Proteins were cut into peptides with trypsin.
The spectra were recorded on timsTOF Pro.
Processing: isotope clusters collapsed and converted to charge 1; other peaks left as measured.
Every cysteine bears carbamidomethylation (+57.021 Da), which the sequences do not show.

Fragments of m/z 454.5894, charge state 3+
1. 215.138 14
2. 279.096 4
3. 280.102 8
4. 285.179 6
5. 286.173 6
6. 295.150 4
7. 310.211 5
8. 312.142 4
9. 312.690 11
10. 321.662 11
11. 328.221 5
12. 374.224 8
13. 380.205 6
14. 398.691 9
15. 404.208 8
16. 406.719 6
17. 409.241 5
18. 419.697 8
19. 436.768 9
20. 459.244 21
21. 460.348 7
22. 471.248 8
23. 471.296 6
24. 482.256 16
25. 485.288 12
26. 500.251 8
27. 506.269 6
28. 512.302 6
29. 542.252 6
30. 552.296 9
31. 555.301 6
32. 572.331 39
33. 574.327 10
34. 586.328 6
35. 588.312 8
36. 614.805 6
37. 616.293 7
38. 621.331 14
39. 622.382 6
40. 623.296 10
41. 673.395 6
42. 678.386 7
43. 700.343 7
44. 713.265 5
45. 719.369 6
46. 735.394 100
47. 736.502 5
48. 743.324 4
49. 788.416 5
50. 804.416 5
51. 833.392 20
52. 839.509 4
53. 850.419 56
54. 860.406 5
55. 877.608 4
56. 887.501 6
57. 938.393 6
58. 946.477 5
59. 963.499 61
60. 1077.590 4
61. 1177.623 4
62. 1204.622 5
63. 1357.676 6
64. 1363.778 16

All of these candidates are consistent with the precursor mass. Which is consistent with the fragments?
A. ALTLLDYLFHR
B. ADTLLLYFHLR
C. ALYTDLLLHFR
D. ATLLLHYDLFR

It's A: ALTLLDYLFHR.

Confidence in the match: secure
Identified fragments:
215.138  internal LT
279.096  internal DY
286.173  b3
295.150  y2-NH3
310.211  internal LTL-H2O
328.221  internal LTL
459.244  y3
482.256  y7++
555.301  y4-NH3
572.331  y4
735.394  y5
833.392  y6-NH3
850.419  y6
946.477  y7-NH3
963.499  y7
1177.623  y9